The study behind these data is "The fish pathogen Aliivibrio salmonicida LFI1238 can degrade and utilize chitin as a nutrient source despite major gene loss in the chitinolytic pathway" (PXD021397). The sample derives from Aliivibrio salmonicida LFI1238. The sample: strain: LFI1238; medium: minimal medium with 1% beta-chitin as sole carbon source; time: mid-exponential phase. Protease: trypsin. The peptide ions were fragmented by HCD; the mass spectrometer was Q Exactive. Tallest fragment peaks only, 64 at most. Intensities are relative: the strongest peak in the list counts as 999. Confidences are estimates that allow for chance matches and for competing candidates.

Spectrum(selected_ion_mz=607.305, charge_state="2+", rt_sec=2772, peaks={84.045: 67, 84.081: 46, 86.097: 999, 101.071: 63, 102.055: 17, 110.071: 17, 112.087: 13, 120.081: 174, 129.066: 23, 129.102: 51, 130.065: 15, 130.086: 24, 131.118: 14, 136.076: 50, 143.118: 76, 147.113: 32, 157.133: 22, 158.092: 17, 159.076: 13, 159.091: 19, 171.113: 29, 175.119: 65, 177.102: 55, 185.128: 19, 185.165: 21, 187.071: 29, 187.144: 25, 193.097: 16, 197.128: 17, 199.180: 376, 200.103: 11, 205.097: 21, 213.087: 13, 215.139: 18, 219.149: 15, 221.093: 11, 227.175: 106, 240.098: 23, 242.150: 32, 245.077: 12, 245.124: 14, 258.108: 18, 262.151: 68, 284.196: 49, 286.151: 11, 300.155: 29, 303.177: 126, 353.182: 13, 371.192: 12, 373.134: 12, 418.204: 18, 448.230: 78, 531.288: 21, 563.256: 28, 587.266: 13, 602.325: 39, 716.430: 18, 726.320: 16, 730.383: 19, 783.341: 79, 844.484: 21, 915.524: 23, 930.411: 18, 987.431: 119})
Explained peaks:
86.10 imm(L/I)
112.09 imm(R-NH3)
120.08 imm(F)
136.08 imm(Y)
143.12 LG-CO internal
158.09 y1-NH3+
159.09 imm(W)
171.11 LG internal
175.12 y1+
177.10 GF-CO internal
193.10 GY-CO internal
199.18 a2+
205.10 GF internal
221.09 GY internal
227.18 b2+
245.12 y2-NH3+
262.15 y2+
284.20 b3+
448.23 y3+
563.26 y4+
726.32 y5+
783.34 y6+
930.41 y7+
987.43 y8+
Potential peptides:
  LLGFGYDWSR, 0.99
Matched intensity: 71%; Backbone bonds with an ion: 8 of 9; Protein match: Leucine--tRNA ligase (leuS, B6EIN2); Protein's organism: Aliivibrio salmonicida; Neutral mass: 1212.595 Da